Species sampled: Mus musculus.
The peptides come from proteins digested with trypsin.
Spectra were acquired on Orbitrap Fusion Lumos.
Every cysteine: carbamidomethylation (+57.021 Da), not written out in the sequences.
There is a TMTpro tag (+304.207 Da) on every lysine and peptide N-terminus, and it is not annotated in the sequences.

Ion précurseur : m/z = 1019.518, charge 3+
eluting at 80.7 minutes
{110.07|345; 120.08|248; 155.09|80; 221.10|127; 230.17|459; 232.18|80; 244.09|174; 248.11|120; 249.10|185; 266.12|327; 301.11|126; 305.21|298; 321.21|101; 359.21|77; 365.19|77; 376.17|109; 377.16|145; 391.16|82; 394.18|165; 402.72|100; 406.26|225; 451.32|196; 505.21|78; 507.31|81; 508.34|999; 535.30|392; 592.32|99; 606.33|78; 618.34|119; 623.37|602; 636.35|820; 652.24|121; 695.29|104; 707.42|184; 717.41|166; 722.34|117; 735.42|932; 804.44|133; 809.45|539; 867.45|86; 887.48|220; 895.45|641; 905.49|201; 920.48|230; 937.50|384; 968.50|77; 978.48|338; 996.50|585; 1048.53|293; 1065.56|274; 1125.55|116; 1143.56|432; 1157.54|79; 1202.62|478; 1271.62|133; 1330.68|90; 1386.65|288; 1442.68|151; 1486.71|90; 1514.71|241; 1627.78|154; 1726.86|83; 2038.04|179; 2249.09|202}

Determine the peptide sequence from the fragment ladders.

The precursor at m/z 1019.518, charge 3+, has a neutral mass of 3055.532 Da.

In the y series, reading runs from the C-terminus and begins at water plus a proton (19.018):
y1 451.32: +432.30 = K(+304.21)
y2 508.34: +57.02 = G
y3 623.37: +115.03 = D
y4 809.45: +186.08 = W
y5 937.50: +128.05 = Q
y6 1065.56: +128.06 = Q
y7 1202.62: +137.06 = H
y8 1330.68: +128.06 = Q
Step from the last y ion to MH+: 1725.86 = a gap that this step does not resolve

b ladder from the N-terminus, baseline proton = 1.007:
b1 406.26: +405.25 = T with the terminal +304.21
b2 535.30: +129.04 = E
b3 636.35: +101.05 = T
b4 735.42: +99.07 = V
b5 895.45: +160.03 = C(+57.02)
b6 996.50: +101.05 = T
b7 1143.56: +147.06 = F
b8 1271.62: +128.06 = Q
b9 1386.65: +115.03 = D
b ion 1514.71: +128.06 = possibly Q, or A + G (order not shown)
b ion 1627.78: +113.07 = L/I
b ion 1726.86: +99.08 = V

That gives TETVCTFQD[128.06 Da]LVQHQQWDGK; these steps do not settle the rest. Leu and Ile weigh the same, so both are written L.

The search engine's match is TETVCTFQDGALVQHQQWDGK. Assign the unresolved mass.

The gap of 128.06 is GA, calculated 128.059.
Peptide mass: 3055.532 Da (calculated).

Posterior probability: 0.99
Peak labels: 508.34 -> y2, 735.42 -> b4, 636.35 -> b3, 895.45 -> b5, 623.37 -> y3, 996.50 -> b6, 809.45 -> y4, 1202.62 -> y7, 1143.56 -> b7, 535.30 -> b2, 937.50 -> y5, 110.07 -> immonium H, 978.48 -> b6-H2O, 266.12 -> int(QH), 305.21 -> intact tag, 1048.53 -> y6-NH3, 1386.65 -> b9, 1065.56 -> y6, 120.08 -> immonium F, 1514.71 -> b11, 920.48 -> y5-NH3, 406.26 -> b1, 451.32 -> y1, 707.42 -> a4, 244.09 -> int(QD), 717.41 -> b4-H2O, 394.18 -> int(QHQ), 1627.78 -> b12, 1271.62 -> b8, 301.11 -> int(QDG), 618.34 -> b3-H2O, 1125.55 -> b7-H2O, 1330.68 -> y8, 1486.71 -> a11, 867.45 -> a5, 1726.86 -> b13, 391.16 -> int(FQD), 507.31 -> a2, 606.33 -> y3-NH3, 968.50 -> a6, 365.19 -> int(VQH)